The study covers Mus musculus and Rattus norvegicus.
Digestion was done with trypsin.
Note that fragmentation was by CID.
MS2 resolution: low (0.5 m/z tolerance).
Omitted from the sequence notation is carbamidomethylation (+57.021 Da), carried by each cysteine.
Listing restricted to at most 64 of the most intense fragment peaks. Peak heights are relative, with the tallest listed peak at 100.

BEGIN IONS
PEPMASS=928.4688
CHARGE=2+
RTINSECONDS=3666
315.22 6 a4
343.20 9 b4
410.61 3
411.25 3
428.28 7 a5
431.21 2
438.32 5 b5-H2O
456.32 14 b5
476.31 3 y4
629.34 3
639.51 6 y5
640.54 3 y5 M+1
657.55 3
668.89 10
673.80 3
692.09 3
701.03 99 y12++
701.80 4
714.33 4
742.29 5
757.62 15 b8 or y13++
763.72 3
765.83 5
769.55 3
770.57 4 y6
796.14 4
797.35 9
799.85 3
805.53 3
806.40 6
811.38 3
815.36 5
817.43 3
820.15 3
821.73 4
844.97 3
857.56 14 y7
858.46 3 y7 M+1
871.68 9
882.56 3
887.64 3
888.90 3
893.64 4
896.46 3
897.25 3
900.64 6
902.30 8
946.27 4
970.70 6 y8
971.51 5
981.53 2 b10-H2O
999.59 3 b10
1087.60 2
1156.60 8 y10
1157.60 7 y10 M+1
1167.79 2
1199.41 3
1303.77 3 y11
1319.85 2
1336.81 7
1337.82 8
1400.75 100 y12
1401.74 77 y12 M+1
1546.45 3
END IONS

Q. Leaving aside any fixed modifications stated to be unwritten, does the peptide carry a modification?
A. Yes (oxidation on M7).

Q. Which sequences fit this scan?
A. ITGAIPM[Oxidation]GELSMYTLSR
Chance of being right: 0.99
Lower-ranked matches: n/a

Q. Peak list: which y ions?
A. y4, y5, y6, y7, y8, y10, y11 and y12.

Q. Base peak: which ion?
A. m/z 1400.75 represents y12, namely the last 12 residues (PMGELSMYTLSR), charge 1+.

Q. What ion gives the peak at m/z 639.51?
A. Assignment for m/z 639.51: y5, i.e. the last 5 residues (YTLSR), charge 1+.